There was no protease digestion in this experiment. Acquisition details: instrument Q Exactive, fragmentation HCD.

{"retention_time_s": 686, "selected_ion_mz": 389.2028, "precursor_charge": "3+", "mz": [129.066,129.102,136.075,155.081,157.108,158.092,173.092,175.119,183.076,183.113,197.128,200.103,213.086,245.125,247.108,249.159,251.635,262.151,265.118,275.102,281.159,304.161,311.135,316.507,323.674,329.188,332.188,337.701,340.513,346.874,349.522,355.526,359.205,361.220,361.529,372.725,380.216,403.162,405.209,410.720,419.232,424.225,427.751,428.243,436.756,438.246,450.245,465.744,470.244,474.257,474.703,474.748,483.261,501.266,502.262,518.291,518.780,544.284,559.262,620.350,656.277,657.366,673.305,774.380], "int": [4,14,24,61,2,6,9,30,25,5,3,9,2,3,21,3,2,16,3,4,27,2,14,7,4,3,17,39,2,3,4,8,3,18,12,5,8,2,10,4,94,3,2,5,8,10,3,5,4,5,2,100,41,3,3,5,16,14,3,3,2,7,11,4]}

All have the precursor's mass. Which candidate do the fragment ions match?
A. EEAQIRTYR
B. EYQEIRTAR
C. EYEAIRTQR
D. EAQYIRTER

D; EAQYIRTER.

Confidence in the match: 99%
Assigned peaks:
m/z 175.12: y1
m/z 304.16: y2
m/z 405.21: y3
m/z 281.16: y4^2+
m/z 337.70: y5^2+
m/z 419.23: y6^2+
m/z 483.26: y7^2+
m/z 518.78: y8^2+
m/z 157.11: y1-H2O
m/z 158.09: y1-NH3
m/z 544.28: y4-NH3
m/z 657.37: y5-NH3
m/z 329.19: y5-NH3^2+
m/z 410.72: y6-NH3^2+
m/z 474.26: y7-H2O^2+
m/z 474.75: y7-NH3^2+
m/z 183.08: b2-H2O
m/z 311.14: b3-H2O
m/z 173.09: a2
m/z 200.10: int. AQ
m/z 136.08: immonium Y